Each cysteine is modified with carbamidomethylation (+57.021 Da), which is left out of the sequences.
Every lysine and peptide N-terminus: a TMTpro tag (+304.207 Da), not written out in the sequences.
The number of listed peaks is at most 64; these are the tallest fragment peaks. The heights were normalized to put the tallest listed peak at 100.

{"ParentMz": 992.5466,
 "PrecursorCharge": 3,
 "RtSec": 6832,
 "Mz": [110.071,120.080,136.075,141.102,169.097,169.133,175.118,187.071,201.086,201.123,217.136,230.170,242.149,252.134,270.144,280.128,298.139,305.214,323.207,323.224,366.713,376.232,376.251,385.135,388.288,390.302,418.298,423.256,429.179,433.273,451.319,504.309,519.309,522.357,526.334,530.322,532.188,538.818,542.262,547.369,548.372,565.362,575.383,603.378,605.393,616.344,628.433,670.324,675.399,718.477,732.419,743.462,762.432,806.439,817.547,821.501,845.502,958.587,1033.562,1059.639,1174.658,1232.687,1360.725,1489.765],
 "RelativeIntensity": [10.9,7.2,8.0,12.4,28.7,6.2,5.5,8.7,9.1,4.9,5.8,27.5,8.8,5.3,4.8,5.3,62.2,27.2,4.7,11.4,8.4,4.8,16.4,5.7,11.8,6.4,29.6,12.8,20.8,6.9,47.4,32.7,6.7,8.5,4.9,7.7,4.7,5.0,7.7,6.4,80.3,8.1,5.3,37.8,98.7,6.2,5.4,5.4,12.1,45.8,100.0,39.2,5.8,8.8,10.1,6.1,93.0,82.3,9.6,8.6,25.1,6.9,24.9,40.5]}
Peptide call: AQVEIITDGEEPAEMIQVLGPK (0.99)
Modifications: only the fixed ones; Monoisotopic mass: 2974.6182 Da; Matched intensity: 73%; Bonds covered: 15 of 21; Stretches of unproven order: G9-E10, P12-Q17
Marked peaks: 141.102 [internal PA-CO]; 169.097 [internal PA]; 187.071 [internal GE]; 201.086 [internal AE]; 242.149 [internal IQ]; 280.128 [internal EPA-H2O]; 298.139 [internal EPA]; 305.214 [cleaved tag]; 376.251 [b(1)]; 429.179 [internal PAEM]; 451.319 [y(1)]; 504.309 [b(2)]; 542.262 [internal PAEMI]; 548.372 [y(2)]; 575.383 [a(3)]; 603.378 [b(3)]; 605.393 [y(3)]; 670.324 [internal PAEMIQ]; 718.477 [y(4)]; 732.419 [b(4)]; 817.547 [y(5)]; 845.502 [b(5)]; 958.587 [b(6)]; 1059.639 [b(7)]; 1174.658 [b(8)]; 1360.725 [b(10)]; 1489.765 [b(11)]

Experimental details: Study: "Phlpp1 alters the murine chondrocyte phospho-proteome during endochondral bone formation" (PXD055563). The sample is from Mus musculus. Sample conditions: material: chondrocytes; extract: total protein (unenriched); fraction: 10. Enzymatic digestion was performed using trypsin. Measured on Orbitrap Fusion Lumos.